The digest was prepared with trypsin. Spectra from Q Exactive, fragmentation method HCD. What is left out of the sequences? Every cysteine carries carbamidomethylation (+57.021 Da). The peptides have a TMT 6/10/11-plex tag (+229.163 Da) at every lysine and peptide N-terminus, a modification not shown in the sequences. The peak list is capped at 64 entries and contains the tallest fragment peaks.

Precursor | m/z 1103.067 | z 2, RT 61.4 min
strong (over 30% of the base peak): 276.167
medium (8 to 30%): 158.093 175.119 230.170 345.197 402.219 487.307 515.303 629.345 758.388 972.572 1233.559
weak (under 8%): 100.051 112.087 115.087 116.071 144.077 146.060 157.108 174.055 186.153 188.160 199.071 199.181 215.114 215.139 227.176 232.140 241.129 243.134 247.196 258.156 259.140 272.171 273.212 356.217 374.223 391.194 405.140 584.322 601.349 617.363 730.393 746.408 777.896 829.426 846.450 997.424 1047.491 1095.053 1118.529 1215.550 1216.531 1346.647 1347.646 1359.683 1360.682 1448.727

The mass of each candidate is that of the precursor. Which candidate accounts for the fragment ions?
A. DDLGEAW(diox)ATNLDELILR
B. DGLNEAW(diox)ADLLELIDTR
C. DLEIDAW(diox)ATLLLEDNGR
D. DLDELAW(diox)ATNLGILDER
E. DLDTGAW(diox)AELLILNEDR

B: DGLNEAW(diox)ADLLELIDTR. Totals of matched b and y ions: 2 for A, 16 for B, 3 for C, 2 for D and 2 for E.

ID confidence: 90%
Peaks accounted for: 112.09: Imm-R-NH3 | 157.11: y1-H2O | 158.09: y1-NH3 | 175.12: y1 | 199.18: int. LL-CO | 215.14: int. LE-CO | 227.18: int. LL | 230.17: cleaved tag | 243.13: int. LE | 258.16: y2-H2O | 259.14: y2-NH3 | 276.17: y2 | 345.20: b1 | 356.22: int. LLE | 374.22: a2 | 391.19: y3 | 402.22: b2 | 405.14: int. W(diox)AD | 487.31: a3 | 515.30: b3 | 601.35: a4 | 617.36: y5 | 629.35: b4 | 730.39: a5 | 746.41: y6 | 758.39: b5 | 829.43: b6 | 972.57: y8 | 1047.49: b7 | 1118.53: b8 | 1215.55: b9-H2O | 1216.53: b9-NH3 | 1233.56: b9 | 1346.65: b10 | 1359.68: y11-NH3